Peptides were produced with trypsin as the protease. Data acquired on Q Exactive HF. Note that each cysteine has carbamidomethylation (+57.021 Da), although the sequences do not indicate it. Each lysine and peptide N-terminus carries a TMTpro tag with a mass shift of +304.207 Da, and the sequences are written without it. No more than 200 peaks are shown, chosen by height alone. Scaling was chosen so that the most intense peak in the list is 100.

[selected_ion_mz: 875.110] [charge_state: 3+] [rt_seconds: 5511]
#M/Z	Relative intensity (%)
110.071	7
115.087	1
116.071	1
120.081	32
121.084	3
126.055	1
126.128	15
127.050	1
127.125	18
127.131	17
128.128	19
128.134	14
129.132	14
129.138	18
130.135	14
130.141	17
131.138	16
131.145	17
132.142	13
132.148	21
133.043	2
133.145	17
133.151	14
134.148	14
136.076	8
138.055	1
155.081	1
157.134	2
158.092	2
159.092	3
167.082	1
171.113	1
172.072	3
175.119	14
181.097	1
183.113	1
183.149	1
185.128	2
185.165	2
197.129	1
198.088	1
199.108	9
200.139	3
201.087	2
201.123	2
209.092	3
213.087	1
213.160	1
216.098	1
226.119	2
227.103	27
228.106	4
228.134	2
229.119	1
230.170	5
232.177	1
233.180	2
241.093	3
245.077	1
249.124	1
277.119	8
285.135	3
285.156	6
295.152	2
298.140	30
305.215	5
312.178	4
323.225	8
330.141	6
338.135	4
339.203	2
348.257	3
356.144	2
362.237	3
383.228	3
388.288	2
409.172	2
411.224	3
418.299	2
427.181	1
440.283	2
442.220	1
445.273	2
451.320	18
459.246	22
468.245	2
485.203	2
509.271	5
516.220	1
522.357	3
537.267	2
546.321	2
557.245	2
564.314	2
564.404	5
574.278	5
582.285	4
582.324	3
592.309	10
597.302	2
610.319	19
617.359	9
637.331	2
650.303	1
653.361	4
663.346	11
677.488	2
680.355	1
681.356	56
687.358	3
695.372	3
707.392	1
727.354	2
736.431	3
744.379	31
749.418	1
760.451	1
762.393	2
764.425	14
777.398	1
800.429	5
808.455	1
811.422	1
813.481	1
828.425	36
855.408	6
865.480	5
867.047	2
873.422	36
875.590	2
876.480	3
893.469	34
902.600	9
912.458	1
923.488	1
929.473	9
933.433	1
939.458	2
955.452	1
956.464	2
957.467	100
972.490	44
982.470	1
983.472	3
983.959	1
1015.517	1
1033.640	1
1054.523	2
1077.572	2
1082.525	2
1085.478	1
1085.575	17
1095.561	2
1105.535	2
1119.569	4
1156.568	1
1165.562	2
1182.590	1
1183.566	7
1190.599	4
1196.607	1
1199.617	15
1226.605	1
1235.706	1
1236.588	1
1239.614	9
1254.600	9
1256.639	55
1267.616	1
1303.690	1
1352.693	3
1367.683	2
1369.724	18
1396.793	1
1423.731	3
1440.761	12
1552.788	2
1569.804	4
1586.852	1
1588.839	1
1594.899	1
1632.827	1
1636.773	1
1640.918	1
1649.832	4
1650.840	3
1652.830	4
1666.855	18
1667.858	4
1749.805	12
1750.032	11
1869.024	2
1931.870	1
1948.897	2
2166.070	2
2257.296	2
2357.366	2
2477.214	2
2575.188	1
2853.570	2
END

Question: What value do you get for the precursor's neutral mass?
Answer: Mass (neutral) 2622.308 Da, computed as (m/z − 1.00728) × 3.

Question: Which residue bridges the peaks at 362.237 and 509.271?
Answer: Taking the difference yields 147.034, in agreement with methionine (M) with oxidation, residue mass 147.035.

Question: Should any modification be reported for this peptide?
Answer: Reportable modification: yes; oxidation on M2.

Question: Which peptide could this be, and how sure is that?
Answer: GM[Oxidation]TAFEPEALGNLVEGLDFHR (0.99)

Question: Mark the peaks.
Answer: 110.071 immonium H, 120.081 immonium F, 121.084 immonium F M+1, 126.128 reporter ion, 127.125 reporter ion, 127.131 reporter ion, 128.128 reporter ion, 128.134 reporter ion, 129.132 reporter ion, 129.138 reporter ion, 130.135 reporter ion, 130.141 reporter ion, 131.138 reporter ion, 131.145 reporter ion, 132.142 reporter ion, 132.148 reporter ion, 133.145 reporter ion, 133.151 reporter ion, 134.148 reporter ion, 157.134 internal AL-28, 158.092 y1-17, 171.113 internal LG, 172.072 internal GN, 175.119 y1, 185.128 internal AL, 185.165 internal LV-28, 199.108 internal EP-28, 200.139 internal NL-28, 201.087 internal EA, 201.123 internal VE-28, 209.092 internal EP-18, 213.160 internal LV, 227.103 internal EP, 228.106 internal EP M+1, 228.134 internal NL, 229.119 internal VE, 249.124 internal FE-28, 277.119 internal FE, 285.135 internal FH, 285.156 internal LGN, 295.152 y2-17, 298.140 internal PEA, 305.215 intact tag, 312.178 y2, 338.135 internal EPE-18, 356.144 internal EPE, 362.237 b1, 411.224 internal PEAL, 427.181 internal EPEA, 442.220 y3-17, 445.273 b2-64, 459.246 y3, 468.245 internal PEALG, 509.271 b2, 546.321 b3-64, 557.245 y4-17, 574.278 y4, 582.285 internal PEALGN, 582.324 a3, 592.309 b3-18, 610.319 b3, 617.359 b4-64, 653.361 a4, 663.346 b4-18, 681.356 b4, 687.358 y5, 727.354 y6-17, 744.379 y6, 764.425 b5-64, 800.429 a5, 828.425 b5, 855.408 y7-18, 873.422 y7, 893.469 b6-64, 929.473 a6, 939.458 b6-18, 957.467 b6, 972.490 y8, 1054.523 b7, 1085.575 y9, 1119.569 b8-64, 1165.562 b8-18, 1182.590 y10-17, 1183.566 b8, 1190.599 b9-64, 1199.617 y10, 1226.605 a9, 1236.588 b9-18, 1239.614 y11-17, 1254.600 b9, 1256.639 y11, 1303.690 b10-64, 1352.693 y12-17, 1367.683 b10, 1369.724 y12, 1423.731 y13-17, 1440.761 y13, 1552.788 y14-17, 1569.804 y14, 1649.832 y15-17, 1650.840 y15-17 M+1, 1666.855 y15, 1667.858 y15 M+1

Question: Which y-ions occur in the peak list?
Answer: y1, y2, y3, y4, y5, y6, y7, y8, y9, y10, y11, y12, y13, y14 and y15.

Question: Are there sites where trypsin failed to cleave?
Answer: Missed cleavages: none.